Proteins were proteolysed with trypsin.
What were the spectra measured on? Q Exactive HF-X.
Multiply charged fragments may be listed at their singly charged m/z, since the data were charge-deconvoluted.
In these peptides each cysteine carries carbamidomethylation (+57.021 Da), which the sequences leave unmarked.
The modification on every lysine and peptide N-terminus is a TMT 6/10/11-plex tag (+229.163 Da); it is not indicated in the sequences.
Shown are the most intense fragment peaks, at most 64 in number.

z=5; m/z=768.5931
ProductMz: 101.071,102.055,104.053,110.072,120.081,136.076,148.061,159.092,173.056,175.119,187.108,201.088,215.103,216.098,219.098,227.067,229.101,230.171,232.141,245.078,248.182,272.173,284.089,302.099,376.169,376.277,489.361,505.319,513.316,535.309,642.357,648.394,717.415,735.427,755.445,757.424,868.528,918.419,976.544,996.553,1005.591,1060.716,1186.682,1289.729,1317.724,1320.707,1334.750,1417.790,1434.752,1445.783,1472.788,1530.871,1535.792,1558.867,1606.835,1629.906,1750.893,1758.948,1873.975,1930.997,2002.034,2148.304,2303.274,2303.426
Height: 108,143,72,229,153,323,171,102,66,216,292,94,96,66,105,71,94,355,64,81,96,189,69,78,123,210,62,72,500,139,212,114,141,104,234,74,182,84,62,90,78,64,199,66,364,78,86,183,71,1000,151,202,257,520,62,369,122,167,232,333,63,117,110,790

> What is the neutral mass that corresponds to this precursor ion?
It comes to 3837.929 Da, via (m/z − 1.00728) × 5.

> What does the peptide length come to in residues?
33 amino acid residues.

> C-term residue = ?
It is arginine (R).

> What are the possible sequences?
1. TTTWTRPIMQLAEDGASGSATNSNNHLIEPQIR, 99%

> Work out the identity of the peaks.
b10 1445.78, b11 1558.87, y4 513.32, b12 1629.91, b9 1317.72, tag ion 230.17, b15 1931.00, y13 1535.79, y6 755.45, b14 1873.98, imm(H) 110.07, y1 175.12, y5 642.36, a11 1530.87, b8 1186.68, a10 1417.79, y7 868.53, b13 1758.95, imm(E) 102.06, y16 1750.89, imm(Q) 101.07, imm(W) 159.09, AE internal 201.09, ED internal 245.08, EDG internal 302.10, y8 1005.59, y11 1320.71, a3 505.32, imm(M) 104.05, ED-H2O internal 227.07, y12 1434.75, EDG-H2O internal 284.09, TN internal 216.10, DG internal 173.06, a9 1289.73, b16 2002.03, y14 1606.84, b6 976.54